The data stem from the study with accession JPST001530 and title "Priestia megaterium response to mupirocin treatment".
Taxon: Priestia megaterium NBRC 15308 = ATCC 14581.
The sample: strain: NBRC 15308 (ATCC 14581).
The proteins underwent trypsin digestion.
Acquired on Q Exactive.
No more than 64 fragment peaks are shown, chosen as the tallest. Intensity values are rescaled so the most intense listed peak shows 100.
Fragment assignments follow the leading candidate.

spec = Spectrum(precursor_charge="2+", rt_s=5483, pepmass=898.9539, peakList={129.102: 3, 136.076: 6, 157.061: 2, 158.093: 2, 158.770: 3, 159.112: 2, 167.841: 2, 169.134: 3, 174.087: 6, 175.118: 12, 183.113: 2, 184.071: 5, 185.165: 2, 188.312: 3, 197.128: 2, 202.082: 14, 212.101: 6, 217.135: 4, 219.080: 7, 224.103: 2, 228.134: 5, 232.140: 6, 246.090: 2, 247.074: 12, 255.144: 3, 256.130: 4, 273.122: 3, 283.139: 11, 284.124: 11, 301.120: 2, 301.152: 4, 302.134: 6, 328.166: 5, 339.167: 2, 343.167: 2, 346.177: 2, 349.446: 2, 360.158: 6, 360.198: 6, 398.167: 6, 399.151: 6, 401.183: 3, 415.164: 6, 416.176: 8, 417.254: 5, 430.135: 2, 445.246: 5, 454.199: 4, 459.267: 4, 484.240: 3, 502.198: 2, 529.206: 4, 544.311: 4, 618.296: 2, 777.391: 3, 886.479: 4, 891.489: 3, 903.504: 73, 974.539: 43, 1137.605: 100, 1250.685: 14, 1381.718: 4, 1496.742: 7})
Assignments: 175.12 [y(1) +R], 232.14 [y(2) +G], 360.20 [y(3) +Q], 459.27 [y(4) +V], 903.50 [y(8)], 974.54 [y(9) +A], 1137.61 [y(10) +Y], 1250.69 [y(11) +I], 1381.72 [y(12) +M], 1496.74 [y(13) +D], 202.08 [b(2) +NS], 301.15 [b(3) +V], 416.18 [b(4) +D], 158.09 [y(1)-NH3], 886.48 [y(8)-NH3], 184.07 [b(2)-H2O], 283.14 [b(3)-H2O], 284.12 [b(3)-NH3], 398.17 [b(4)-H2O], 399.15 [b(4)-NH3], 529.21 [b(5)-H2O], 174.09 [a(2)], 219.08 [int DM-CO], 228.13 [int VQ], 247.07 [int DM], 302.13 [int SVD], 328.17 [int PTF-H2O], 346.18 [int PTF], 360.16 [int DMI], 445.25 [int IYAP], 544.31 [int PTFVV], 136.08 [imm. Y]
Leading candidate: NSVDMIYAPTFVVQGR
Reliability: very high, 99%
Modified residues: none
Error: +0.3 ppm
Matched intensity: 82%
Bond coverage: 11 of 15
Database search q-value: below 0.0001
Source protein: Carboxylesterase (est, A0A0B6AZ84)
Protein's organism: Priestia megaterium
Stretches of unproven order: N1-S2, P9-V12